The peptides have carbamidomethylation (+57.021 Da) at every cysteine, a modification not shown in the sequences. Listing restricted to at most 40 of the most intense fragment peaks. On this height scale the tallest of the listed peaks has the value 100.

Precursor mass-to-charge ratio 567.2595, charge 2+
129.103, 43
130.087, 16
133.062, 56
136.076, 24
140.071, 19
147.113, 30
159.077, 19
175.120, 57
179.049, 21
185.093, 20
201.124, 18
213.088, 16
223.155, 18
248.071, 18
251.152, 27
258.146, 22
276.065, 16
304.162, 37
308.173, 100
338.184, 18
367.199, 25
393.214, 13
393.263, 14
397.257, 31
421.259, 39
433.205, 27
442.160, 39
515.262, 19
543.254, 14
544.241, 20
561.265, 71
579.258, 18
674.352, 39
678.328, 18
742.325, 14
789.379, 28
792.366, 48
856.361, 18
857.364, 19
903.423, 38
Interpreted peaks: y_1 175.120; b_2-H2O 213.088; y_2 304.162; y_3 433.205; b_4-H2O 442.160; y_4-H2O 543.254; y_4-NH3 544.241; y_4 561.265; y_5 674.352; y_6 789.379; y_7 903.423
Best hit: ETNDIQEER 99%
Modifications: none
Molecular formula: C44H72N14O21
Precursor mass error: +4.2 ppm
Backbone bonds with an ion: 7 of 8
Residues the ladder does not order: E1-T2

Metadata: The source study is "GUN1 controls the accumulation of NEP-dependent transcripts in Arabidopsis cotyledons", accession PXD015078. The sample was taken from Arabidopsis thaliana. Soluble protein extracts from 6-day-old seedlings grown on plates with or without the plastid translation inhibitor lincomycin were analysed by DDA proteomics to find chloroplast transit peptide fragments. Wild type and gun1 mutants were compared; the runs here are wild type (Col-0) only. Recorded for this sample: strain: Col-0; genotype: wild type; material: seedlings (cotyledons); treatment: lincomycin; time: 6 days after sowing; extract: soluble protein fraction. Protein cleavage by trypsin. The instrument was Q Exactive.